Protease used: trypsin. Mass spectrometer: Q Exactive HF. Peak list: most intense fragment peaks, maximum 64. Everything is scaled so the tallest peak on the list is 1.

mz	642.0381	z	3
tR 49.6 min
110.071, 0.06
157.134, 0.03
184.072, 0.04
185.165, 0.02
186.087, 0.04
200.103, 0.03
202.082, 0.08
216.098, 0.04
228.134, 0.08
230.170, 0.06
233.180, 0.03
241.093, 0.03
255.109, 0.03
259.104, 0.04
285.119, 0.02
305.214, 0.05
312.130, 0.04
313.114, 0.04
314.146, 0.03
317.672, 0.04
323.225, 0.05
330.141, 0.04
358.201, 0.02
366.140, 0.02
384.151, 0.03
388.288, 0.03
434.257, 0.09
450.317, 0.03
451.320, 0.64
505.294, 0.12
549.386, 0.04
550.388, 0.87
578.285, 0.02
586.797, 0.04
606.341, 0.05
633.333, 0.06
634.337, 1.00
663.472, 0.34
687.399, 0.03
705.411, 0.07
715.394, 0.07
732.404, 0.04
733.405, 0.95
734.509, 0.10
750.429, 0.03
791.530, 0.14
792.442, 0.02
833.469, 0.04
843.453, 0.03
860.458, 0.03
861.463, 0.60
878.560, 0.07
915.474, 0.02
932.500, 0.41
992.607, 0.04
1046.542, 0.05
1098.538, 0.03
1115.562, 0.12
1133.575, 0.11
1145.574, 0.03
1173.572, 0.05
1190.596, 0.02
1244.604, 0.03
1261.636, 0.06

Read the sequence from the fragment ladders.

The precursor has m/z 642.0381 and charge 3+, which gives a neutral mass of 1923.092 Da.

y fragments, read from the C-terminus, starting with one water and one proton (19.018):
y1 451.320: +432.302 = K(+304.21)
y2 550.388: +99.068 = V
y3 663.472: +113.084 = L/I
y4 734.509: +71.037 = A
y5 791.530: +57.021 = G
y6 878.560: +87.030 = S
y7 992.607: +114.047 = N
Subtracting the last y ion from MH+: 931.49 = residues not identified by this step

The b series goes from the N-terminus, and its starting value is a proton (1.007):
b1 434.257: +433.250 = E with the terminal +304.21
b2 505.294: +71.037 = A
b3 634.337: +129.043 = E
b4 733.405: +99.068 = V
b5 861.463: +128.058 = Q
b6 932.500: +71.037 = A
b7 1046.542: +114.042 = N
b8 1133.575: +87.033 = S
b9 1190.596: +57.021 = G
b10 1261.636: +71.040 = A
Subtracting water and the last b ion from MH+: 644.45 = residues not identified by this step

Record: peptide (tmtpro)-EAEVQANSGAIVK(tmtpro), matched; mass 1923.092 Da, calculated. The steps do not tell L from I, so the letters chosen there are not shown by the ladders.

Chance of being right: 99%
Peak annotations:
ion	m/z
internal NS-H2O	184.072
internal AN	186.087
internal QA	200.103
internal NS	202.082
internal SGA	216.098
internal VQ	228.134
internal NSG-H2O	241.093
internal NSG	259.104
tag ion	305.214
internal QAN	314.146
internal ANSG	330.141
b1	434.257
y1	451.320
b2	505.294
y2	550.388
a3	606.341
b3	634.337
y3	663.472
a4	705.411
b4-H2O	715.394
b4	733.405
y4	734.509
y5	791.530
a5	833.469
b5-H2O	843.453
b5	861.463
y6	878.560
b6-NH3	915.474
b6	932.500
y7	992.607
b7	1046.542
b8-H2O	1115.562
b8	1133.575
b9-NH3	1173.572
b9	1190.596
b10-NH3	1244.604
b10	1261.636